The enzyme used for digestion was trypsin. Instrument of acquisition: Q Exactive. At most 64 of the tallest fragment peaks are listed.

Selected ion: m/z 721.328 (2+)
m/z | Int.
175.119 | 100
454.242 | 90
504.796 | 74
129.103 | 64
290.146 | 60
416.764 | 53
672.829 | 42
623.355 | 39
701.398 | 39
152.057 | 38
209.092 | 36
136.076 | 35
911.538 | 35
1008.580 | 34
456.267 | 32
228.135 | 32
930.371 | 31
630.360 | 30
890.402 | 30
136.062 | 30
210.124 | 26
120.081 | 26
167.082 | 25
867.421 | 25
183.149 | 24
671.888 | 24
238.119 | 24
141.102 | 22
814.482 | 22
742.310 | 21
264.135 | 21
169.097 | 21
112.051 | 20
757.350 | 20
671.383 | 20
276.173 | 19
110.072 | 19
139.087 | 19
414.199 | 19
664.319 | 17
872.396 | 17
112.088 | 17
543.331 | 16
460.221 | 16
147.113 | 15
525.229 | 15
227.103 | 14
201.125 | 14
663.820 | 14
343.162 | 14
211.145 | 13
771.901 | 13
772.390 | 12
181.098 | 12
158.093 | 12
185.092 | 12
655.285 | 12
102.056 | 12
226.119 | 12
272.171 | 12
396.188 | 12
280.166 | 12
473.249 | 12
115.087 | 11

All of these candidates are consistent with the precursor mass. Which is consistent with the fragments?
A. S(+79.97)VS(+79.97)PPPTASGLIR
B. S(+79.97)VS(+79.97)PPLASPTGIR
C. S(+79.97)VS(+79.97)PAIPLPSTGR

Answer: B

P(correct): 99%
Fragment annotation: 175.12 -> y1, 504.80 -> y10++, 701.40 -> y7, 911.54 -> y9, 1008.58 -> y10, 456.27 -> y9++, 630.36 -> y6, 814.48 -> y8, 169.10 -> b2-H3PO4, 112.09 -> imm R-NH3, 543.33 -> y5, 343.16 -> internal-SPTG, 158.09 -> y1-NH3